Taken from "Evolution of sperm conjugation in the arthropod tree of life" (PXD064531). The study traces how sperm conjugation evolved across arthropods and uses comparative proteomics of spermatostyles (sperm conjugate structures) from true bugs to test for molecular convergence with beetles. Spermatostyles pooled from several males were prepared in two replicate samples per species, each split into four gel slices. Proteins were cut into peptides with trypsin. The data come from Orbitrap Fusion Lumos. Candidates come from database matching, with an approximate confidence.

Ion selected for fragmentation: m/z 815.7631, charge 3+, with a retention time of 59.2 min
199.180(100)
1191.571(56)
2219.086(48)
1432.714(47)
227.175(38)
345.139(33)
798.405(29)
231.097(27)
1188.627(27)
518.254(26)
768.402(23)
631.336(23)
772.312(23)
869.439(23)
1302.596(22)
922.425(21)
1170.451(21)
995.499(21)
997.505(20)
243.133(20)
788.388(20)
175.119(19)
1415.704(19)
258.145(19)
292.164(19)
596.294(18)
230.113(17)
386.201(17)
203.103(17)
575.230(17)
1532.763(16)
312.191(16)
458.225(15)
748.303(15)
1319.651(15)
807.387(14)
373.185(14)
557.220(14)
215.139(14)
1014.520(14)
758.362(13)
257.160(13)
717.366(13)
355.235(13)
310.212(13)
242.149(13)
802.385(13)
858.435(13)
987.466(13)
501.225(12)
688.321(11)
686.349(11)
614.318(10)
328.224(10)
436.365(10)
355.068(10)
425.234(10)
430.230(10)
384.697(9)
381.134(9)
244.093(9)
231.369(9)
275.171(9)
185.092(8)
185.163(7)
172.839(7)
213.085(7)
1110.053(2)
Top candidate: IITETQDIVLQH[Carbamidomethyl]QTHINEQK - very likely, 90%
Modifications: carbamidomethylation on H12; Formula: C105H173N31O36; Calculated mass: 2444.2660 Da; Precursor mass error: +0.6 ppm; Explained intensity: 59%; Bonds covered: 11 of 19; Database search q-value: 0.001; Order not fixed by the main ion series: E4-V9, N17-E18, Q19-K20
Matched peaks: [(199.180, "a2"), (203.103, "internal TE-CO"), (213.085, "internal TE-H2O"), (215.139, "internal IT"), (227.175, "b2"), (230.113, "internal TQ"), (231.097, "internal TE"), (242.149, "internal LQ"), (244.093, "internal QD"), (257.160, "y2-H2O"), (258.145, "y2-NH3"), (275.171, "y2"), (310.212, "b3-H2O"), (328.224, "b3"), (345.139, "internal TQD"), (384.697, "y6(2+)"), (386.201, "y3-H2O"), (458.225, "internal TQDI"), (501.225, "y4-NH3"), (518.254, "y4"), (596.294, "y9(2+)"), (614.318, "y5-NH3"), (631.336, "y5"), (768.402, "y6"), (869.439, "y7"), (997.505, "y8"), (1110.053, "y18(2+)"), (1191.571, "y9"), (1302.596, "y10-NH3"), (1319.651, "y10"), (1415.704, "y11-NH3"), (1432.714, "y11"), (2219.086, "y18")]